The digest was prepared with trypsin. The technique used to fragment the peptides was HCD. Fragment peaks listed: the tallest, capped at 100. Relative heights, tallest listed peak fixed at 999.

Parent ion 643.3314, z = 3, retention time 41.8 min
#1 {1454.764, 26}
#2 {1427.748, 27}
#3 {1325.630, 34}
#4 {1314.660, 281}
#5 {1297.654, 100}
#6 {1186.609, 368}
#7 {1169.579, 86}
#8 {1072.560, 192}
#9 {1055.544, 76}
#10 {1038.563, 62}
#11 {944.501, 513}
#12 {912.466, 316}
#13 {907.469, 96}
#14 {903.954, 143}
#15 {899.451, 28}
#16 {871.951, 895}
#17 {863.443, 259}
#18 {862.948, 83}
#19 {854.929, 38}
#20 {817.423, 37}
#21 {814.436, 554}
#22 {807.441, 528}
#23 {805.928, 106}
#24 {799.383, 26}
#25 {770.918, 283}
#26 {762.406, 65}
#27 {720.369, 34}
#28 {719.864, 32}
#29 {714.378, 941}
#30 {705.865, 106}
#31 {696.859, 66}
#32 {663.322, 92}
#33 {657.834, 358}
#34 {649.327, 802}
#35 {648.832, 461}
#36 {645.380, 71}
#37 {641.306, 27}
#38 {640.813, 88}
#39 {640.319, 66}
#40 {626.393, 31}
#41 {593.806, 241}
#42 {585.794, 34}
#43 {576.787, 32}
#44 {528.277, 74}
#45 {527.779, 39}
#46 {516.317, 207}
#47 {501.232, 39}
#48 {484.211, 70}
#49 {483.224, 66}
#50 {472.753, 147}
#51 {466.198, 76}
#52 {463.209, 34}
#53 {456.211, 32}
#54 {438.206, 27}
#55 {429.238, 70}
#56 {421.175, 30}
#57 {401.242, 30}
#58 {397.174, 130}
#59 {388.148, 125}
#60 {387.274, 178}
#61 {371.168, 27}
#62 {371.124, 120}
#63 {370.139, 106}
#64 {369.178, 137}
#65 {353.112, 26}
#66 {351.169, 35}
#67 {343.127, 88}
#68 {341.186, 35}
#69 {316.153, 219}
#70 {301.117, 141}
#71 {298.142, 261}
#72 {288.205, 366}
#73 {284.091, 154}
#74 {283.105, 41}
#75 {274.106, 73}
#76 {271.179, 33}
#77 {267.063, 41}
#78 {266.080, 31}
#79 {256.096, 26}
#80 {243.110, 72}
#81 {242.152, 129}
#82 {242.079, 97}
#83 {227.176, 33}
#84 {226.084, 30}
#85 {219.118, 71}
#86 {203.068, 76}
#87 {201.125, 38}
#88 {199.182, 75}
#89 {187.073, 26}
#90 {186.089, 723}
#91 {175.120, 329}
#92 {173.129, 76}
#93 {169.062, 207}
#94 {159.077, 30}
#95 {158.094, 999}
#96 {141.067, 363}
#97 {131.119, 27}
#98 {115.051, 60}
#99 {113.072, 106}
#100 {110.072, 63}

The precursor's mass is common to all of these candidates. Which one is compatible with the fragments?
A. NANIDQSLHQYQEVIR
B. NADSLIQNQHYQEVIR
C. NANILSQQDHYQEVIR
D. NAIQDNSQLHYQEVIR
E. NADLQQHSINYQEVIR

Answer: B

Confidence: high
Annotation: {"110.072": "imm. H", "158.094": "a2", "159.077": "internal AD-CO", "169.062": "b2-NH3", "173.129": "internal SL-CO", "175.120": "y1", "186.089": "b2", "187.073": "internal AD", "199.182": "internal LI-CO", "201.125": "internal SL", "203.068": "internal DS", "227.176": "internal LI", "242.152": "internal IQ", "243.110": "internal QN", "256.096": "internal ADS-H2O", "271.179": "y2-NH3", "274.106": "internal ADS", "283.105": "b3-H2O", "284.091": "b3-NH3", "288.205": "y2", "298.142": "internal DSL-H2O", "301.117": "b3", "316.153": "internal DSL", "370.139": "b4-H2O", "371.124": "b4-NH3", "371.168": "internal QNQ", "387.274": "y3", "388.148": "b4", "421.175": "internal YQE", "429.238": "internal DSLI", "472.753": "y7++", "483.224": "b5-H2O", "484.211": "b5-NH3", "501.232": "b5", "516.317": "y4", "527.779": "y8-H2O++", "593.806": "y9++", "648.832": "y10-H2O++", "649.327": "y10-NH3++", "657.834": "y10++", "705.865": "y11-NH3++", "714.378": "y11++", "762.406": "y12-NH3++", "770.918": "y12++", "805.928": "y13-NH3++", "807.441": "y6", "814.436": "y13++", "862.948": "y14-H2O++", "863.443": "y14-NH3++", "871.951": "y14++", "907.469": "y15++", "944.501": "y7", "1055.544": "y8-NH3", "1072.560": "y8", "1169.579": "y9-NH3", "1186.609": "y9", "1314.660": "y10", "1427.748": "y11"}